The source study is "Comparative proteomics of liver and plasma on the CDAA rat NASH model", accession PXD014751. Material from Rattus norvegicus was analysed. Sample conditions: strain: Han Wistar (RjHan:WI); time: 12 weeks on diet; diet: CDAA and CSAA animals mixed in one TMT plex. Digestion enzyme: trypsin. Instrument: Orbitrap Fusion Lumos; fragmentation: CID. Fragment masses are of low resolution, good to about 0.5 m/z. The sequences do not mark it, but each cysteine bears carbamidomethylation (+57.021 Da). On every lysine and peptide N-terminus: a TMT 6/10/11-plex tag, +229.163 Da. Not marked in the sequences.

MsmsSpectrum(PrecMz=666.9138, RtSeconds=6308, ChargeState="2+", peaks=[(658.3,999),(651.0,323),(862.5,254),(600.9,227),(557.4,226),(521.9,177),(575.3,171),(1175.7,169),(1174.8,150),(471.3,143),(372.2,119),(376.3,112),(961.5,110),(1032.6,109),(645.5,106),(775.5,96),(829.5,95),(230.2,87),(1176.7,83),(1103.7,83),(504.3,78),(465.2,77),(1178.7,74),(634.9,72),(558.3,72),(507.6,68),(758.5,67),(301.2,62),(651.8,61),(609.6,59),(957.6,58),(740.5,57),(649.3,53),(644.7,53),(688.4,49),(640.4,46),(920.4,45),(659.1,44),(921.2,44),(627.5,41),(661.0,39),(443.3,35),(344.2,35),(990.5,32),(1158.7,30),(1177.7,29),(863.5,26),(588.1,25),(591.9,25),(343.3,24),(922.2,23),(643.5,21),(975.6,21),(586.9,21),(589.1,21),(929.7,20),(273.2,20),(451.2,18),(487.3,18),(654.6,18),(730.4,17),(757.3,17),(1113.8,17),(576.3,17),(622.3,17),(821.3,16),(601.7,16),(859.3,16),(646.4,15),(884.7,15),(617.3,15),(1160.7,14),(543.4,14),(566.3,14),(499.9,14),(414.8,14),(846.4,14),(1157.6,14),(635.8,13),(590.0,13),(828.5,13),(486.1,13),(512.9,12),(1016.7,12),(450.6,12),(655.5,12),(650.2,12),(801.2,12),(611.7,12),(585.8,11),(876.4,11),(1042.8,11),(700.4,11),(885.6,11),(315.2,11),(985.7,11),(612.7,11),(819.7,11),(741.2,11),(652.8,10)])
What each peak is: 301.2 b1, 344.2 a2, 372.2 b2, 376.3 y1, 443.3 a3, 471.3 b3, 504.3 y2, 557.4 y3-H2O, 575.3 y3, 576.3 y3 M+1, 627.5 b5-H2O, 645.5 b5, 646.4 b5 M+1, 658.3 precursor-H2O++, 688.4 y4, 740.5 b6-H2O, 775.5 y5, 829.5 b7, 862.5 y6, 863.5 y6 M+1, 957.6 b8, 961.5 y7, 1032.6 y8
Assignment: AAVSSIAQK - almost certain, 99%
Modifications: only the fixed ones; Monoisotopic mass: 1331.8178 Da; Precursor mass error: -3.6 ppm; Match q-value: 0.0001; Protein match: NADH-ubiquinone oxidoreductase 75 kDa subunit, mitochondrial (Ndufs1, Q66HF1); Organism: Rattus norvegicus; Observed mass: 1331.813 Da; Order taken from the database: none